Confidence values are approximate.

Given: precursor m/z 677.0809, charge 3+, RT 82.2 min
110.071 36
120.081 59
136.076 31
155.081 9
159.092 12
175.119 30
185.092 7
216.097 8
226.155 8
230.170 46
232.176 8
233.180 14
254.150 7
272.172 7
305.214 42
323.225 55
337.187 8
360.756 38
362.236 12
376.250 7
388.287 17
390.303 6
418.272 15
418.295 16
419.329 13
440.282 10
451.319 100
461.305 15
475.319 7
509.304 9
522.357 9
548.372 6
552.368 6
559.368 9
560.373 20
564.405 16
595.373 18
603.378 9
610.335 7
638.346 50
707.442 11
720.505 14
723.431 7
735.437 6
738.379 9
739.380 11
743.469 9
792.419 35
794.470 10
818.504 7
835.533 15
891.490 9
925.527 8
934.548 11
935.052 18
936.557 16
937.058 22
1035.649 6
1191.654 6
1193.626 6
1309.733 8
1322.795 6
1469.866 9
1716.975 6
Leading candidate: (tmtpro)-GVVFSVTTVDLK(tmtpro)R
Chance of being right: 99%
Not ruled out: none
Mods: a TMTpro tag on the N-terminus and a TMTpro tag on K12
Elemental formula: C80[13C]14H159N19[15N]4O25
Calculated monoisotopic mass: 2028.2229 Da
Mass error: -1.0 ppm
Backbone bonds with an ion: 9 of 12
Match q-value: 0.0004
From protein: Chloride intracellular channel protein 4 (CLIC4, Q9Y696)
Location: 49-61
Taxon: Homo sapiens
Precursor neutral mass: 2028.221 Da
Peak assignments: 120.081 is imm. F, 305.214 is tag ion, 360.756 is y3 2+, 175.119 is y1, 560.373 is b3, 835.533 is y4, 461.305 is b2, 418.272 is y4 2+, 720.505 is y3, 362.236 is b1, 707.442 is b4, 794.470 is b5, 1469.866 is y10, 1309.733 is b10, 818.504 is y4-NH3, 1035.649 is y6, 735.437 is y10 2+, 1322.795 is y9

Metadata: The biological material was derived from Homo sapiens. The sample was digested using trypsin. Acquisition: HCD on Orbitrap Exploris 480.